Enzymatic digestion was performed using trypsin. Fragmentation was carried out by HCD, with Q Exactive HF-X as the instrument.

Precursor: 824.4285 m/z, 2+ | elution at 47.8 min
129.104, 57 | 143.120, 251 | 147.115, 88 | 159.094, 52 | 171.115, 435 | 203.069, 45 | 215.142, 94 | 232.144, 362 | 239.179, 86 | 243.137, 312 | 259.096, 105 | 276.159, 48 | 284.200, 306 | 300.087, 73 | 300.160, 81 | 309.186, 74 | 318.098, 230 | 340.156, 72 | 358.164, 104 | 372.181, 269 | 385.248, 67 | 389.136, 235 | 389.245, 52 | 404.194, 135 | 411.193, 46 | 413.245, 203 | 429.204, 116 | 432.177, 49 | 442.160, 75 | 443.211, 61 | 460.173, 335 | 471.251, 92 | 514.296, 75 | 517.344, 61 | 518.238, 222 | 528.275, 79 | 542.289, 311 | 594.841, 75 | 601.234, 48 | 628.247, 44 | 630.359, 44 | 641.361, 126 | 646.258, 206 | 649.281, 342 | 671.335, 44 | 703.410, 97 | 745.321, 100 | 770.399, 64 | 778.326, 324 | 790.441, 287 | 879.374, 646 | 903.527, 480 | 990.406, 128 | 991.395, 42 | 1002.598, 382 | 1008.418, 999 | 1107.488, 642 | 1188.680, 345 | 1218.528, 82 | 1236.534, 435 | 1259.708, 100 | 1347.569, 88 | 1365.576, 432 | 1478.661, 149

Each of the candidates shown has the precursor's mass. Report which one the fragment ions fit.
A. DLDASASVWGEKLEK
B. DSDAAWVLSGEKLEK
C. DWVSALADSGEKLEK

Answer: B

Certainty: 99%
Annotated peaks:
147.115 → y1
276.159 → y2
389.245 → y3
517.344 → y4
703.410 → y6
790.441 → y7
903.527 → y8
1002.598 → y9
1188.680 → y10
594.841 → y10++
1259.708 → y11
630.359 → y11++
203.069 → b2
318.098 → b3
389.136 → b4
460.173 → b5
646.258 → b6
745.321 → b7
129.104 → y1-H2O
300.087 → b3-H2O
442.160 → b5-H2O
628.247 → b6-H2O
432.177 → a5
159.094 → immonium W
Further peaks fit a co-eluting peptide: AVIEEVETEMNGDGR/2 at m/z 824.89, with b2 171.115, y2 232.144, b3 284.200, y4 404.194, b4 413.245, y5 518.238, b5 542.289, b6 641.361, y6 649.281, b7 770.399, y7 778.326, y8 879.374, y9 1008.418, y10 1107.488, y11 1236.534, y12 1365.576, y13 1478.661